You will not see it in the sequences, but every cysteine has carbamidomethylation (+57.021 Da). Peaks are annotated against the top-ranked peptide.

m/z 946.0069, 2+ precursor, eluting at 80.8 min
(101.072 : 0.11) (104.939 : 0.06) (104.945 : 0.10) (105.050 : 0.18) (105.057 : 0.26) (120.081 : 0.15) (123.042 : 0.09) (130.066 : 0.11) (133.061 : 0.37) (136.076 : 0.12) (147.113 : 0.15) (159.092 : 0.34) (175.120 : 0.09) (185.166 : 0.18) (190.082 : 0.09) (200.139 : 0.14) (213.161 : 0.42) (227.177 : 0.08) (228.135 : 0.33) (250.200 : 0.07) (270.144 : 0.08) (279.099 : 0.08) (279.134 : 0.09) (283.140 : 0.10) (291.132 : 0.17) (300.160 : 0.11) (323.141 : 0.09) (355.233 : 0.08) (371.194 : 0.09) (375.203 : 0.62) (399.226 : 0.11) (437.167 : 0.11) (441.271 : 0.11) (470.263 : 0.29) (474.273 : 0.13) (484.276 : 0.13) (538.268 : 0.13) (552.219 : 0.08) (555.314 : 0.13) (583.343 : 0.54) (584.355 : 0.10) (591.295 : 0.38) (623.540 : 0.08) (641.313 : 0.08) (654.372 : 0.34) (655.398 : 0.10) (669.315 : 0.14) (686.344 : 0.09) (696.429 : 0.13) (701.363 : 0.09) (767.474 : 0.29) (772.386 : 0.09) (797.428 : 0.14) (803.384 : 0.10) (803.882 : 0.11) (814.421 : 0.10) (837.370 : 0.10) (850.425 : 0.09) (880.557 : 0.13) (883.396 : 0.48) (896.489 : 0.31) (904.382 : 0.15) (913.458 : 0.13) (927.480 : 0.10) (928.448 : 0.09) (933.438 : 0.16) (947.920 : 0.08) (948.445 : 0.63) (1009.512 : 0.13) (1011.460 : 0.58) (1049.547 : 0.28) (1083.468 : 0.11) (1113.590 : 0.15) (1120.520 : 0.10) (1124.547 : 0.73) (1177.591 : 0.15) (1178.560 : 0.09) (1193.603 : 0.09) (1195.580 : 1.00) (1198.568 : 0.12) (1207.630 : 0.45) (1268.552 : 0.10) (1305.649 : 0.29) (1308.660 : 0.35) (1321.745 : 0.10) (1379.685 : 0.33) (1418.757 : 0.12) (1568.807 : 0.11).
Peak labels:
m/z 101.072: imm(Q)
m/z 136.076: imm(Y)
m/z 147.113: y1
m/z 185.166: a2
m/z 213.161: b2
m/z 371.194: internal LQE
m/z 399.226: internal VLDA
m/z 441.271: b4
m/z 583.343: b6
m/z 591.295: y5
m/z 696.429: b7
m/z 767.474: b8
m/z 880.557: b9
m/z 883.396: y7
m/z 1011.460: y8
m/z 1124.547: y9
m/z 1178.560: y10-NH3
m/z 1195.580: y10
m/z 1308.660: y11
m/z 1379.685: y12
Rank 1: LVLDAALALQEYGCQVK [0.99]
Modified residues: only the fixed ones
Formula: C84H139N21O26S
Matched intensity: 37%
Bond coverage: 10 of 16
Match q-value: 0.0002
Protein's organism: Rattus norvegicus
Precursor neutral mass: 1889.999 Da
Order not fixed by the main ion series: L1-V2, L3-D4, E11-Y12, G13-V16

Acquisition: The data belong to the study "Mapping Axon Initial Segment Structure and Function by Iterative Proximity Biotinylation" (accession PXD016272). Sample organism: Rattus norvegicus. The peptides come from proteins digested with trypsin. Acquired with HCD fragmentation.